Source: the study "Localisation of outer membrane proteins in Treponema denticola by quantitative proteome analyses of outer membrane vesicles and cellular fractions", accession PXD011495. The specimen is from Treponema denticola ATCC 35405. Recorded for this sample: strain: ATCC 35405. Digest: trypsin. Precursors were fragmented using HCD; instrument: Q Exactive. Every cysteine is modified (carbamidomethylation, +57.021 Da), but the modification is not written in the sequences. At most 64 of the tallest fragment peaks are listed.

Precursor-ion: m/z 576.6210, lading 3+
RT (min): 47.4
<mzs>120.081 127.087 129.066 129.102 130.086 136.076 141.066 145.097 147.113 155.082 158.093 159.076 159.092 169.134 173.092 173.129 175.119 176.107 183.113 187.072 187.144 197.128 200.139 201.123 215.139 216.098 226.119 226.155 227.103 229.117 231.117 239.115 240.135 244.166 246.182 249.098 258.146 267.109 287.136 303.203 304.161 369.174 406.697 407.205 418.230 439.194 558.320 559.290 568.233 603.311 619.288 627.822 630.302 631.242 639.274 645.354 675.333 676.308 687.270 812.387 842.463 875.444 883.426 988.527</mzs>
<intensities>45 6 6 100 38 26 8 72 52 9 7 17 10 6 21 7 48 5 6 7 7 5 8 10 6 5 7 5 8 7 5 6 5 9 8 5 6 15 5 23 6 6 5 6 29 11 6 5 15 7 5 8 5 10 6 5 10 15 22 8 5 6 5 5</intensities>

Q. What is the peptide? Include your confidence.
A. TADSVHEITENIN(deam)GVK
Match confidence: 0.99
Not ruled out: none found

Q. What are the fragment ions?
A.
m/z 129.102: y1-H2O+
m/z 130.086: y1-NH3+
m/z 145.097: a2+
m/z 147.113: y1+
m/z 155.082: b2-H2O+
m/z 173.092: b2+
m/z 246.182: y2+
m/z 303.203: y3+
m/z 418.230: y4+
m/z 439.194: internal DSVH
m/z 559.290: y10++
m/z 627.822: y11++
m/z 645.354: y6+
m/z 875.444: y8+
m/z 988.527: y9+

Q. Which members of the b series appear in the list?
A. b2.